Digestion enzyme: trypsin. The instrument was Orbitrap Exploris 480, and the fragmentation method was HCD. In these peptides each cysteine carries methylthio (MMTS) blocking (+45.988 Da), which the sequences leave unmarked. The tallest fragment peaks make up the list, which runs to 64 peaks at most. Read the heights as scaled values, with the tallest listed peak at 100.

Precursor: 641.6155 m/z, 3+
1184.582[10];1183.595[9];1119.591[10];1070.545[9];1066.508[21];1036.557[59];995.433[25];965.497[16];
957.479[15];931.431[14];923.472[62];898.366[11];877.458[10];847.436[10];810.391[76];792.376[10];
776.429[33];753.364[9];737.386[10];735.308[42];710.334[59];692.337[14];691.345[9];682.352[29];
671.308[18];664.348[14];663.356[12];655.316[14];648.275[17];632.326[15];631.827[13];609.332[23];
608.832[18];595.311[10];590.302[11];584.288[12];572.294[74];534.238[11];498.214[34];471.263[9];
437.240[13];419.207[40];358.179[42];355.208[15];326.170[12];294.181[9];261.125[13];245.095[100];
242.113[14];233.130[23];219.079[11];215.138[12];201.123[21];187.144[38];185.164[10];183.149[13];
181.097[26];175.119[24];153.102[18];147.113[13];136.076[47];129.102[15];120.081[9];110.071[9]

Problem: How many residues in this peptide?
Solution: The peptide has 17 residues.

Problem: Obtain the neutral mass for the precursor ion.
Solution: The neutral mass is 1921.825 Da, from (m/z − 1.00728) × 3.

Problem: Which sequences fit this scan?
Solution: MSPPLEASDPYSNDPM(ox)R - 99%

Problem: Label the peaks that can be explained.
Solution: y1+ at 175.119, y3+ at 419.207, y4+ at 534.238, y5+ at 648.275, y6+ at 735.308, y7+ at 898.366, y8+ at 995.433, y8++ at 498.214, b2+ at 219.079, b6+ at 655.316, y3-CH4SO+ at 355.208, y6-CH4SO+ at 671.308, y8-CH4SO+ at 931.431, immonium Y at 136.076